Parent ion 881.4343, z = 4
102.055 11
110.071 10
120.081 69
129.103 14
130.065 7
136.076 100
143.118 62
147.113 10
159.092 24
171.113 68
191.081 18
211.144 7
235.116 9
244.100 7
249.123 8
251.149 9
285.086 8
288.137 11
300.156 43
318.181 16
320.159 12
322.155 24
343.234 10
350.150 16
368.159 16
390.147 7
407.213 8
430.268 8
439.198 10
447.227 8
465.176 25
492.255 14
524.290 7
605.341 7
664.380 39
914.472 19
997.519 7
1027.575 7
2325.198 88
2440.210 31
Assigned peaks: y1 +K = 147.113; y3 +PV = 343.234; y4 +S = 430.268; y6 +PH = 664.380; y8 +SY = 914.472; y21 = 2325.198; y22 +D = 2440.210; b2 +GL = 171.113; b3 +E = 300.156; b4 +F = 447.227; y1-H2O = 129.103; a2 = 143.118; MGV internal = 288.137; GVY internal = 320.159; YW-CO internal = 322.155; YW internal = 350.150; YWD internal = 465.176; immonium E = 102.055; immonium H = 110.071; immonium F = 120.081; immonium Y = 136.076; immonium W = 159.092
Assignment: GLEFMGVYWDPALNNVRGEEAFISYPHSPVK - 0.90
Mods: none; Precursor error: +0.1 ppm; Explained intensity: 80%; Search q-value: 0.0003; Organism: Bacillus subtilis; Measured neutral mass: 3521.708 Da

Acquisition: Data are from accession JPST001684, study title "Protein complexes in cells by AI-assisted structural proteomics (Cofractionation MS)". Taxonomy: Bacillus subtilis subsp. subtilis str. 168. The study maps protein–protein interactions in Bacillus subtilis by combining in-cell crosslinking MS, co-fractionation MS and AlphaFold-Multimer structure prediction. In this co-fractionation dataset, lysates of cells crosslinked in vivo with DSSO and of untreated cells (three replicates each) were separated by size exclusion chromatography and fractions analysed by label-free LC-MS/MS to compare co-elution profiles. Experimental condition: strain: 168. Proteolysis: trypsin. The data come from Q Exactive.